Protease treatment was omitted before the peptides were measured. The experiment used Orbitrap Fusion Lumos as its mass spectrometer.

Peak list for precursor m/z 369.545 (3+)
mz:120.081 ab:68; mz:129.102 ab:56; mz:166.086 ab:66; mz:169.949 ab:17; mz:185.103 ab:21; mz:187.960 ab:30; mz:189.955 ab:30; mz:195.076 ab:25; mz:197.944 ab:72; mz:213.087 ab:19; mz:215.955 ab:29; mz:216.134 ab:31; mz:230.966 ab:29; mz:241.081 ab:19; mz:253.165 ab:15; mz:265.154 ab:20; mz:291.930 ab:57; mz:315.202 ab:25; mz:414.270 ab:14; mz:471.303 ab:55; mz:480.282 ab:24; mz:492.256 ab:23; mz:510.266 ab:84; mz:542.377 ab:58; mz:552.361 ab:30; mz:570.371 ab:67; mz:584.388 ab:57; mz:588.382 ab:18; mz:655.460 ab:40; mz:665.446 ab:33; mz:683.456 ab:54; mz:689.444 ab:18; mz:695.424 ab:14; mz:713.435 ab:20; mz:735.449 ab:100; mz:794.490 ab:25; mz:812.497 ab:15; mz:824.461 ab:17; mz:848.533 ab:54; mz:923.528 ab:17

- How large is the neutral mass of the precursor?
  Neutral mass: 1105.613 Da; formula: (m/z − 1.00728) × 3.

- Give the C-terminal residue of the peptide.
  Phenylalanine, i.e. F.

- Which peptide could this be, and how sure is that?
  EELRVSKVF
Chance of being right: 99%

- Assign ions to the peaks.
  735.449 y6, 510.266 b4-18, 120.081 immonium F, 166.086 y1, 471.303 internal RVSK, 848.533 y7, 315.202 internal VSK, 480.282 y4, 265.154 y2, 241.081 b2-18, 923.528 b8-18, 824.461 b7-18, 414.270 internal VSKV

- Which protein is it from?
  EPM2A-interacting protein 1 (EPM2AIP1, Q7L775), residues 396 to 404.

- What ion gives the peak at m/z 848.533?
  The peak at m/z 848.533 is the ion y7, which here means the last 7 residues (LRVSKVF), charge 1+.

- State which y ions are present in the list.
  y1, y2, y4, y6 and y7.